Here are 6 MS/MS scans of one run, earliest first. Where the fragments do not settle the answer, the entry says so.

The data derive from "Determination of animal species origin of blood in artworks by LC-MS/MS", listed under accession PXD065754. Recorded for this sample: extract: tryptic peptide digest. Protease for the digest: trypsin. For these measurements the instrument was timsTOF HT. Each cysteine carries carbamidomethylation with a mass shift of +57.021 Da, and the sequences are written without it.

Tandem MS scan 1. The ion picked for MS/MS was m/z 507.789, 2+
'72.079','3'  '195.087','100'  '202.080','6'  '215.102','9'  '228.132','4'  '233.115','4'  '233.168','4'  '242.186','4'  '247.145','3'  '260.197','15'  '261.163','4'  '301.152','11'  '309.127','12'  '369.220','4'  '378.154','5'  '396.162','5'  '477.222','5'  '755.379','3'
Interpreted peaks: 195.09 -> b2 | 260.20 -> y2 | 309.13 -> b3 | 301.15 -> int NSV | 202.08 -> int NS | 477.22 -> b5-18 | 396.16 -> b4 | 378.15 -> b4-18 | 242.19 -> y2-18 | 72.08 -> Imm-V | 247.15 -> int VF | 755.38 -> b7
Plausible peptides:
1) GHNSVFLLK (0.98)

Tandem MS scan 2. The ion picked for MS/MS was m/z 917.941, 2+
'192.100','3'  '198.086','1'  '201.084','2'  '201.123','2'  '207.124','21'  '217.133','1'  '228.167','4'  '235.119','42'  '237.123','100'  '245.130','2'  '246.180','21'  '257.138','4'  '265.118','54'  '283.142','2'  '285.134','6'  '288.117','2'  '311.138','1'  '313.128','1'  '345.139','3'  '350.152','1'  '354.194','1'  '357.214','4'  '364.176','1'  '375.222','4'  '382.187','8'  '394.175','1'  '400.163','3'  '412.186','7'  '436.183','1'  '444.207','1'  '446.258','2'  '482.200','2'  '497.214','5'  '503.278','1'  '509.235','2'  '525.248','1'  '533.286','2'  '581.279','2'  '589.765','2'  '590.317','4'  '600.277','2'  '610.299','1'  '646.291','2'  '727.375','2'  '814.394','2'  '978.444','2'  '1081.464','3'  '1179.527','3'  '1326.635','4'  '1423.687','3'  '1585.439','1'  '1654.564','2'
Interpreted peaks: 237.12 -> a2 | 265.12 -> b2 | 412.19 -> b3 | 590.32 -> y5 | 345.14 -> int NTE | 1423.69 -> y12 | 201.12 -> int IS | 283.14 -> int YF-28 | 394.18 -> b3-18 | 311.14 -> int YF | 444.21 -> int VNTE
Plausible peptides:
1) TYFVNTEM(+15.99)SRSQISR (0.60)
2) something else (0.40)

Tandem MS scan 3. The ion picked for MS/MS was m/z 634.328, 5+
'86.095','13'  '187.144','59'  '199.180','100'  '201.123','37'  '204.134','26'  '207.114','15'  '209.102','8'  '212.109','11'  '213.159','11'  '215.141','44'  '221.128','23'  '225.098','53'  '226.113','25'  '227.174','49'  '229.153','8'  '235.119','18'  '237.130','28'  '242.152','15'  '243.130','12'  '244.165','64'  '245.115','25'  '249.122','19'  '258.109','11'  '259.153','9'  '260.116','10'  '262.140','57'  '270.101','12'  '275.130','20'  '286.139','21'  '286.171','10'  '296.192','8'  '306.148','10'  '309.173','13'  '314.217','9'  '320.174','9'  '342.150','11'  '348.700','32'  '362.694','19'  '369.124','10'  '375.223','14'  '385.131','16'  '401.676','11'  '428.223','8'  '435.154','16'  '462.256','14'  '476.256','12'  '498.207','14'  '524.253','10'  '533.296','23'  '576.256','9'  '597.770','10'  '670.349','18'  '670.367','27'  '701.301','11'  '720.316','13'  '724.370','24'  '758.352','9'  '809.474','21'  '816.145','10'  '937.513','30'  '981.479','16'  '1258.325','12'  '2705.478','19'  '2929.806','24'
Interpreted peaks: 199.18 -> a2 | 262.14 -> y2 | 227.17 -> b2 | 937.51 -> y9 | 245.12 -> y2-17 | 724.37 -> b6 | 533.30 -> y5 | 362.69 -> b6(2+) | 670.35 -> y6 | 435.15 -> int CHH | 385.13 -> int SHC | 462.26 -> y4 | 375.22 -> y3 | 86.10 -> Imm-L/I | 306.15 -> b5(2+) | 296.19 -> b3-18
Plausible peptides:
1) LLSHCLLVTLACHHPTEFTPAVHASLDK (0.90)

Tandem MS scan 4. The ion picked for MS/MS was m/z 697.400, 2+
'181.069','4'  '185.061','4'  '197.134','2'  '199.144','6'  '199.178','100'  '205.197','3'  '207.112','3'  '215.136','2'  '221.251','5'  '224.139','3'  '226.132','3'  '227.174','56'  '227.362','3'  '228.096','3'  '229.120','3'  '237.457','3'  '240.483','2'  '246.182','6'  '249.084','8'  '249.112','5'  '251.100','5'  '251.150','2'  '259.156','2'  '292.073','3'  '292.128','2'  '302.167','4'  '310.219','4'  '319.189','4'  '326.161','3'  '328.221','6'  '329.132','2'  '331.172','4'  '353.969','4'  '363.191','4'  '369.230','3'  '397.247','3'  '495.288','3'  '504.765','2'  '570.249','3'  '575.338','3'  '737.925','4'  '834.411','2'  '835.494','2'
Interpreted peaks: 199.18 -> a2 | 227.17 -> b2 | 246.18 -> y2 | 328.22 -> b3 | 310.22 -> b3-18 | 575.34 -> y5 | 397.25 -> b4-18 | 229.12 -> int VE | 292.13 -> int SGF | 835.49 -> y7
Plausible peptides:
1) LLTSSGFITVEVK (0.90)

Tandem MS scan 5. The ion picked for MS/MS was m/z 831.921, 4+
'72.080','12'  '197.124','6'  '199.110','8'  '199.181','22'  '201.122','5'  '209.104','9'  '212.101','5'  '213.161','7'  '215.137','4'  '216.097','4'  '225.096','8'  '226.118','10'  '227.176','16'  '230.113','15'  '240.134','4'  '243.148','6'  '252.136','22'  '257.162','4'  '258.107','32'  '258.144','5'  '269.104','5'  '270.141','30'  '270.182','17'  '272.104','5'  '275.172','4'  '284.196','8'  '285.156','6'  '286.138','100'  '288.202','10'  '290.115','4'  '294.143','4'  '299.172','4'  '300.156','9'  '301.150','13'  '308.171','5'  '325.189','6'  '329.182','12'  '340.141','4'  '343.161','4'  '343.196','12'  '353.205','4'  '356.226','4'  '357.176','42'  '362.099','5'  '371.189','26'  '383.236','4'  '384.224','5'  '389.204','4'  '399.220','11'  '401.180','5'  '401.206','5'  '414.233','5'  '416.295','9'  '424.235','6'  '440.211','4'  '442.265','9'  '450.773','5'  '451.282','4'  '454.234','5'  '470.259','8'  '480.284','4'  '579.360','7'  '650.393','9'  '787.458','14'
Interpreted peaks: 286.14 -> b3 | 357.18 -> b4 | 258.11 -> int ADA | 270.14 -> int PTA | 371.19 -> int ADAL | 787.46 -> y6 | 301.15 -> int TQA | 343.20 -> int LTQ | 329.18 -> a4 | 72.08 -> Imm-V | 288.20 -> y2 | 300.16 -> int DAL | 650.39 -> y5 | 442.27 -> a5 | 416.30 -> y3 | 470.26 -> b5 | 579.36 -> y4 | 450.77 -> y7(2+) | 414.23 -> int ALTQ | 362.10 -> int MDD | 272.10 -> int AMS-18 | 308.17 -> int VAH | 258.14 -> a3 | 290.12 -> int AMS | 340.14 -> int AHM | 299.17 -> int QAV
Plausible peptides:
1) VADALTQAVAHMDDLPTAMSALSDLHAYKLR (0.90)

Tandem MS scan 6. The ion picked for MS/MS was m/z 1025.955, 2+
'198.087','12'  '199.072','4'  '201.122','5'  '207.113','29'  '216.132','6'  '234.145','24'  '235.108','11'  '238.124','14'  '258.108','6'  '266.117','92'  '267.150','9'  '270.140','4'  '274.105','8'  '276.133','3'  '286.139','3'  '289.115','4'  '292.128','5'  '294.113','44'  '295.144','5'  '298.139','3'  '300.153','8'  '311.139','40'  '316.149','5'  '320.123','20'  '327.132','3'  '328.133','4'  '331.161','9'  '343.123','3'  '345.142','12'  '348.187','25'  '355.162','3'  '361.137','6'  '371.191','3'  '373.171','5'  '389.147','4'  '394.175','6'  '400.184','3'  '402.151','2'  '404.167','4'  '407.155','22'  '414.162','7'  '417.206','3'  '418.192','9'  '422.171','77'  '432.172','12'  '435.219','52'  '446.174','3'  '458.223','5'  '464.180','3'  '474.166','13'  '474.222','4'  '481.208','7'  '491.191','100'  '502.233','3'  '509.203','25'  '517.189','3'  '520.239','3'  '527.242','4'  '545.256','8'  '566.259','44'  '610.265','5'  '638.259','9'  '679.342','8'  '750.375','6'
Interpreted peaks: -
Plausible peptides: no peptide assigned